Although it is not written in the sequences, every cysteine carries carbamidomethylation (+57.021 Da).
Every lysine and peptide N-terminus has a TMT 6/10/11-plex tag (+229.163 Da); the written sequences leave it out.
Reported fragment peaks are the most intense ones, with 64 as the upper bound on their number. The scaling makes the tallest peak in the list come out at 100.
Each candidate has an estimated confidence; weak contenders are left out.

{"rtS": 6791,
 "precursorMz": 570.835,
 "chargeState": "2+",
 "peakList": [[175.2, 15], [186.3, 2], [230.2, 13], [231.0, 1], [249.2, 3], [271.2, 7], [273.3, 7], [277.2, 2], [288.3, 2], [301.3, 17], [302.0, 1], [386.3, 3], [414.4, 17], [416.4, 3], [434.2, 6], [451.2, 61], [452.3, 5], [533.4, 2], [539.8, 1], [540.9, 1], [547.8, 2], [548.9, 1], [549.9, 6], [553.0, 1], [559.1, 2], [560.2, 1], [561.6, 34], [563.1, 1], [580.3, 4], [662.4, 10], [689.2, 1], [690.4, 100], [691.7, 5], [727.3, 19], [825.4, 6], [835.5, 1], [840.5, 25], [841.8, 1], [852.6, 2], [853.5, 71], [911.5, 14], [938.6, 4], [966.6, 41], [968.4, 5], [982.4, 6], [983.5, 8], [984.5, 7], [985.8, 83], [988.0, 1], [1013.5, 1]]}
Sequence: AFLEYLR
Posterior probability: 0.55
Lower-ranked matches: AFLELYR [0.15]
These differ by one swap of neighbours.
Precursor neutral mass: 1139.655 Da
Ions assigned under the best match:
ion	m/z
y1	175.2
y2-NH3	271.2
a1	273.3
b1	301.3
y3-NH3	434.2
y3	451.2
y3 13C	452.3
a3	533.4
y4	580.3
a4	662.4
b4	690.4
a5	825.4
y6	840.5
b5	853.5
a6	938.6
b6	966.6

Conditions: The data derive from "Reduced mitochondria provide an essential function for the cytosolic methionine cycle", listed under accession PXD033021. The sample comes from Paratrimastix pyriformis. The digesting enzyme was trypsin. Peptides were fragmented with CID and the spectra were recorded on Orbitrap Fusion. Fragment m/z values are accurate only to about 0.5.